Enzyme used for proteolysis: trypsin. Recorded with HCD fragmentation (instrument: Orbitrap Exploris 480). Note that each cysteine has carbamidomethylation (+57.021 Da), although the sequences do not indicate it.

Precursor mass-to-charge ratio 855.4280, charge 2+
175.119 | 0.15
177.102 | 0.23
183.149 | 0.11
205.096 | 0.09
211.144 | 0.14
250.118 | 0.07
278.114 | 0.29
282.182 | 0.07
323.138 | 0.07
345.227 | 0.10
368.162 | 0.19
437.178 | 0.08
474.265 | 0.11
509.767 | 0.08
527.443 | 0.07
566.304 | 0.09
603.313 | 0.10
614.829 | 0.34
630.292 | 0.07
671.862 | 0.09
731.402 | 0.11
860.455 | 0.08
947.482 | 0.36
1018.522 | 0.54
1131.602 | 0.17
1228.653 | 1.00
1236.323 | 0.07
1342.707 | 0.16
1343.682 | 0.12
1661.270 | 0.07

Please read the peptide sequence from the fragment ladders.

Precursor: m/z 855.4280; charge: 2+; neutral mass: 1708.841 Da.

y ladder as read from the C-terminus, with water plus a proton (19.018) as the base:
y1 175.119: +156.101 = R
y3 345.227: +170.108 = a mass that would fit A + V, or G + L/I
y4 474.265: +129.038 = E
y5 603.313: +129.048 = E
y6 731.402: +128.089 = K
y7 860.455: +129.053 = E
y8 947.482: +87.027 = S
y9 1018.522: +71.040 = A
y10 1131.602: +113.080 = L/I
y11 1228.653: +97.051 = P
y12 1342.707: +114.054 = N
Gap between the last y ion and the whole peptide (MH+): 367.14 = a stretch that the mass alone does not identify

b ions in order from the N-terminus, measured from a proton (1.007):
b2 205.096: +204.089 = a mass that would fit F + G
b3 368.162: +163.066 = Y

These steps get as far as {204.089}YNPLASEKEE{170.108}R, leaving the gaps open. Read L as L or I.

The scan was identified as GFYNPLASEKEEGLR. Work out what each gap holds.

GF accounts for the 204.089 gap (calc. 204.090).
GL accounts for the 170.108 gap (calc. 170.106).
The whole peptide comes to 1708.842 Da, against 1708.841 measured.

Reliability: 99%
Assigned peaks: 175.12 [y1+], 177.10 [a2+], 183.15 [int(PL-CO)], 205.10 [b2+], 211.14 [int(PL)], 250.12 [int(YN-CO)], 278.11 [int(YN)], 282.18 [int(PLA)], 345.23 [y3+], 368.16 [b3+], 474.27 [y4+], 509.77 [y9++], 566.30 [y10++], 603.31 [y5+], 614.83 [y11++], 671.86 [y12++], 731.40 [y6+], 860.46 [y7+], 947.48 [y8+], 1018.52 [y9+], 1131.60 [y10+], 1228.65 [y11+], 1342.71 [y12+]